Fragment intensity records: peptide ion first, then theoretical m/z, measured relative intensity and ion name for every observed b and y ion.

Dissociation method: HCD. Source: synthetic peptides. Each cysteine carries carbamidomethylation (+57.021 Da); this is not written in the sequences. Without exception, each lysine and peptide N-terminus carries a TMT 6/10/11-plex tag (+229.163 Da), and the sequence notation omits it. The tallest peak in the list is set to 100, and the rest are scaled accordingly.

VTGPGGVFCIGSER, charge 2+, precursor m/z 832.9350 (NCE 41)
(175.119,89) [y1] (304.162,13) [y2]
(329.239,100) [b1] (391.194,8) [y3]
(430.286,42) [b2] (448.215,26) [y4]
(487.308,36) [b3] (561.299,19) [y5]
(584.361,2) [b4] (641.382,14) [b5]
(698.403,70) [b6] (721.330,13) [y6]
(797.472,54) [b7] (868.398,18) [y7]
(944.540,20) [b8] (967.467,5) [y8]
(1024.488,8) [y9] (1081.510,11) [y10]
(1104.571,11) [b9] (1178.562,21) [y11]
(1235.584,26) [y12] (1336.631,35) [y13]

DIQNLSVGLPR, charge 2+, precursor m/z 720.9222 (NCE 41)
(175.119,23) [y1] (272.172,37) [y2]
(345.197,100) [b1] (385.256,5) [y3]
(442.277,10) [y4] (458.281,32) [b2]
(586.340,42) [b3] (628.378,16) [y6]
(700.383,66) [b4] (741.462,12) [y7]
(813.467,28) [b5] (855.505,19) [y8]
(900.499,35) [b6] (983.563,20) [y9]
(999.567,10) [b7] (1056.589,32) [b8]
(1096.647,54) [y10] (1169.673,3) [b9]

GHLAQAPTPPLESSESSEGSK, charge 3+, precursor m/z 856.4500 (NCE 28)
(368.719,10) [b5 2+] (376.276,4) [y1]
(404.237,21) [b6 2+] (424.251,3) [b2]
(452.764,2) [b7 2+] (463.308,4) [y2]
(503.288,9) [b8 2+] (520.329,20) [y3]
(537.335,4) [b3] (551.814,2) [b9 2+]
(600.340,1) [b10 2+] (608.372,7) [b4]
(649.372,9) [y4] (656.882,4) [b11 2+]
(721.404,9) [b12 2+] (733.365,3) [y12 2+]
(736.430,22) [b5] (764.920,4) [b13 2+]
(781.891,100) [y13 2+] (807.467,31) [b6]
(823.436,18) [y6] (872.957,6) [b15 2+]
(880.941,7) [y15 2+] (904.520,1) [b7]
(916.460,6) [y16 2+] (952.478,6) [y7]
(1005.568,36) [b8] (1016.008,2) [y18 2+]
(1024.510,3) [b18 2+] (1039.510,6) [y8]
(1126.542,10) [y9] (1255.585,5) [y10]
(1312.757,1) [b11] (1368.669,1) [y11]
(1465.722,5) [y12] (1562.775,6) [y13]

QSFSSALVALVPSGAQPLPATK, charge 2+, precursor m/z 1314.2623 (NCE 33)
(358.229,10) [b1] (376.276,17) [y1]
(445.261,6) [b2] (477.323,13) [y2]
(548.361,2) [y3] (592.329,8) [b3]
(645.413,100) [y4] (648.380,2) [y11 2+]
(679.361,8) [b4] (758.497,2) [y5]
(766.393,10) [b5] (837.430,28) [b6]
(855.550,61) [y6] (950.514,46) [b7]
(983.609,6) [y7] (1049.583,56) [b8]
(1054.646,3) [y8] (1111.667,5) [y9]
(1120.620,43) [b9] (1198.699,3) [y10]
(1233.704,49) [b10] (1295.752,86) [y11]
(1332.772,60) [b11] (1394.820,13) [y12]
(1507.905,5) [y13] (1578.942,7) [y14]
(1678.010,2) [y15] (1772.974,2) [b16]
(1791.094,1) [y16] (1983.111,1) [b18]